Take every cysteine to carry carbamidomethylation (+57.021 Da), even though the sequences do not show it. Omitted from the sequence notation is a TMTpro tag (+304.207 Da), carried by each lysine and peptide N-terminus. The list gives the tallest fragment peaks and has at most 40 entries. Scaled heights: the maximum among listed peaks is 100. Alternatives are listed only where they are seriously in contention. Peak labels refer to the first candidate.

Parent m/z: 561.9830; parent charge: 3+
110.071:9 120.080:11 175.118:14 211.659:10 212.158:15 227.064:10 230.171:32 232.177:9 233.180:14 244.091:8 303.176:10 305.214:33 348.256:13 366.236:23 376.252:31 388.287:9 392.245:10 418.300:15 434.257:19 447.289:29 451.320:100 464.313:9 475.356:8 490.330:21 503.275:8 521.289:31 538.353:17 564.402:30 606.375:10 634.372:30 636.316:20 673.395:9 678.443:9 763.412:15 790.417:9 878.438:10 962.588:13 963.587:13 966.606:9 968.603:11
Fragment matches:
451.32 y1
305.21 whole tag
521.29 b2
634.37 b3
564.40 y2
434.26 b1
763.41 b4
878.44 b5
606.38 a3
678.44 y3
503.28 b2-H2O
Suggested sequence: ESLEDQNLK - 0.99
Modified residues: only the fixed ones
Molecular formula: C60[13C]14H124N14[15N]4O25
Error: -3.8 ppm
Share of listed intensity explained: 42%
Source protein: F-box only protein 30 (FBXO30, Q8TB52)
Protein positions: 226-234
Taxon: Homo sapiens
Neutral mass: 1682.927 Da
Residues the ladder does not order: none

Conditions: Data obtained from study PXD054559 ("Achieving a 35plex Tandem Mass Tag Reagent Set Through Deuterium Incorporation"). Sample organism: Homo sapiens. Recorded for this sample: material: cells. Digestion was done with trypsin. Fragmentation method: HCD.